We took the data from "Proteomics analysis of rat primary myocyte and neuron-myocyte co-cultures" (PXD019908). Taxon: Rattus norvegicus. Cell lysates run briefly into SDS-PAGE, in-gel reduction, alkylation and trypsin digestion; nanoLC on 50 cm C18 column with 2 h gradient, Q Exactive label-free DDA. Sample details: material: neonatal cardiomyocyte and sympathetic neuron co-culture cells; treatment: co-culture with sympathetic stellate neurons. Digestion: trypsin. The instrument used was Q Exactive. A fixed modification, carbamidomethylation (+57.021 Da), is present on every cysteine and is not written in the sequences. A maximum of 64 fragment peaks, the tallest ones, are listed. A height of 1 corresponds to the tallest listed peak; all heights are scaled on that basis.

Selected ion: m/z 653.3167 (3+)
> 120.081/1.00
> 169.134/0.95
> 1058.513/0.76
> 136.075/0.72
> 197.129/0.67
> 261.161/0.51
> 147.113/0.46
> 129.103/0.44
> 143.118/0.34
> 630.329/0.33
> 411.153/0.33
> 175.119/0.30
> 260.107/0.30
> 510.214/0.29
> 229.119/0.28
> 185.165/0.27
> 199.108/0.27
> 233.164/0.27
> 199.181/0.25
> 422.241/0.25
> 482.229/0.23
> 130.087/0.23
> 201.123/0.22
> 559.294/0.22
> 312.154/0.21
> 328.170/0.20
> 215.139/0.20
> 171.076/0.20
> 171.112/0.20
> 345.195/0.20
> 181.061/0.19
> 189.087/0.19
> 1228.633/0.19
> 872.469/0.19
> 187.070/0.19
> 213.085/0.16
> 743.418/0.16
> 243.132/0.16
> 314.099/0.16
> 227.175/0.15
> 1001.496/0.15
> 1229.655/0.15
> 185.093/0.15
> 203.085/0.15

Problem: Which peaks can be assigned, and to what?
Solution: 147.113 is y(1), 422.241 is y(3), 559.294 is y(4), 630.329 is y(5), 743.418 is y(6), 872.469 is y(7), 1001.496 is y(8), 1058.513 is y(9), 1228.633 is y(11), 129.103 is y(1)-H2O, 130.087 is y(1)-NH3, 314.099 is b(3)-H2O, 411.153 is b(4)-H2O, 510.214 is b(5)-H2O, 189.087 is a(2), 260.107 is int(MAG), 312.154 is int(DPV), 328.170 is int(PVM), 120.081 is imm(F)

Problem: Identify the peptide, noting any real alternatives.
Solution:
- ESDPVMAGIGEEIAHFQK, 99%

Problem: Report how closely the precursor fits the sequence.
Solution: A theoretical m/z of 653.3157 puts the error at +1.6 ppm.

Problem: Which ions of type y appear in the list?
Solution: y1, y3, y4, y5, y6, y7, y8, y9 and y11.

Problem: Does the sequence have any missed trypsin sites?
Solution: It has none.

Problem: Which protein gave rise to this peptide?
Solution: Nucleoporin 214 (Nup214, D4ACK1), residues 694 to 711.